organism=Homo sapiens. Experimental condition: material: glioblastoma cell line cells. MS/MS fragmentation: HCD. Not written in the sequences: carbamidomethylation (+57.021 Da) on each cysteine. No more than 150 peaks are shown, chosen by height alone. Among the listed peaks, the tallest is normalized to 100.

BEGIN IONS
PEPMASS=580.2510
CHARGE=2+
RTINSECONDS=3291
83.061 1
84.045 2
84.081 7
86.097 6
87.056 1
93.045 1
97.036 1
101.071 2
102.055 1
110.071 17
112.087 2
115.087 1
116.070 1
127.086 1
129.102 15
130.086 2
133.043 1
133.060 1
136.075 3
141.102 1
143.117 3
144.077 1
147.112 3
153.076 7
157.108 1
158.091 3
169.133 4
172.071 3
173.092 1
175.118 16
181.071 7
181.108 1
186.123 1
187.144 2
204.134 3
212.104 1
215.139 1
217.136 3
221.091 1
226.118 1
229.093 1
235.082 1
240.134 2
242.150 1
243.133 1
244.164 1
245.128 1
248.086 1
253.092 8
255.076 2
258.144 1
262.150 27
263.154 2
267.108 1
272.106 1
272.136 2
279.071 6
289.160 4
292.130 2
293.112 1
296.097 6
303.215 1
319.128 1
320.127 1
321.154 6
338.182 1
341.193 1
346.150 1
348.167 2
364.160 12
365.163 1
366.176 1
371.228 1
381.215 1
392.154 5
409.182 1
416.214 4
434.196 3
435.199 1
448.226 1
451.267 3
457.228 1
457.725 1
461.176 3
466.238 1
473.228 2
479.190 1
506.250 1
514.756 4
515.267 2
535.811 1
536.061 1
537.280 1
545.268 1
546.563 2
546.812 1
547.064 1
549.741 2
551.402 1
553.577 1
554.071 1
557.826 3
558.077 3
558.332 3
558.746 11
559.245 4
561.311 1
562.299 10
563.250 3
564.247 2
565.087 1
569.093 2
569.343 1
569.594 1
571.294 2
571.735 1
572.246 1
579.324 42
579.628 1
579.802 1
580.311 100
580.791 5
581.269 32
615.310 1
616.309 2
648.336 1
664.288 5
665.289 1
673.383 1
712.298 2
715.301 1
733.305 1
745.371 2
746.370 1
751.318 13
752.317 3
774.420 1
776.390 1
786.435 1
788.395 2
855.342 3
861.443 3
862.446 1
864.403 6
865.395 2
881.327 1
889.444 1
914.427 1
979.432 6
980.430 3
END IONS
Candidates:
1) [Carbamyl]-HDLSTEGDSR (firm)
Precursor mass error: -2.3 ppm; Explained intensity: 25%; Bond coverage: 7 of 9; Protein: Protein AHNAK2 (AHNAK2, Q8IVF2); Organism: Homo sapiens; Precursor neutral mass: 1158.487 Da; Stretches of unproven order: T5-E6, G7-D8
Labelled peaks: 84.045 E-H2O immonium, 86.097 L/I immonium, 102.055 E immonium, 110.071 H immonium, 112.087 R-NH3 immonium, 153.076 a1, 157.108 y1-H2O, 158.091 y1-NH3, 175.118 y1, 181.071 b1, 262.150 y2, 263.154 y2 M+1, 296.097 b2, 409.182 b3, 434.196 y4, 435.199 y4 M+1, 571.735 prec-NH3(2+), 664.288 y6, 665.289 y6 M+1, 733.305 y7-H2O, 751.318 y7, 752.317 y7 M+1, 864.403 y8, 979.432 y9, 980.430 y9 M+1